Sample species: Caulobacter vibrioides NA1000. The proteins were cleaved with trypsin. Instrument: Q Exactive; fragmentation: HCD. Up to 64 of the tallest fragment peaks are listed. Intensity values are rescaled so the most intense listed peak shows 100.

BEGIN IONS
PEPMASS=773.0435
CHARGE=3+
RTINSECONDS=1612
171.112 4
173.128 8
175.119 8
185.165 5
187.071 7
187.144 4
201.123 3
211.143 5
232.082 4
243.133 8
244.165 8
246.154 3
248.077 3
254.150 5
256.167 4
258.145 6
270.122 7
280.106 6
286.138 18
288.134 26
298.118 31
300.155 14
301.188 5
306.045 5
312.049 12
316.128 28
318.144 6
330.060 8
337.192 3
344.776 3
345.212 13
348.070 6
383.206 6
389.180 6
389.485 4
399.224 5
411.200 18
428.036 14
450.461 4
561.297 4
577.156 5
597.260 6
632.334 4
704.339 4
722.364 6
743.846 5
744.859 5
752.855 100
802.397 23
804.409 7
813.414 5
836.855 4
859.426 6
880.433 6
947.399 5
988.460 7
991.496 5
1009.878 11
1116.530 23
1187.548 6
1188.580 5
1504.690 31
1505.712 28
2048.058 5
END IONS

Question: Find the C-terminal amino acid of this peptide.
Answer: K (lysine).

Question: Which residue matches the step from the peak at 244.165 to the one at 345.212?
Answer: The spacing of 101.047 matches threonine (T), whose residue mass is 101.048.

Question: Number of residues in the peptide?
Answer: A total of 21 residues.

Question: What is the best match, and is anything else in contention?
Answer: EWLEGVVPGYAGAEHYVDTPK
How sure: near certain, 99%

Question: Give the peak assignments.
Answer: 752.86 y14^2; 1504.69 y14; 298.12 b2-H2O; 316.13 b2; 288.13 a2; 802.40 y15^2; 1116.53 y10; 286.14 internal EGV; 411.20 b3-H2O; 300.16 internal LEG; 345.21 y3; 244.17 y2; 243.13 internal LE; 988.46 y8; 187.07 internal EG; 318.14 internal PGY; 880.43 y17^2; 1187.55 y11; 859.43 y7; 722.36 y6; 389.18 internal PGYA; 597.26 b5-H2O; 813.41 b7; 254.15 internal VPG; 399.22 internal LEGV; 743.85 y14-H2O^2; 704.34 y13^2; 256.17 internal GVV

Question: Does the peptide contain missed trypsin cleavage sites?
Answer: None were missed.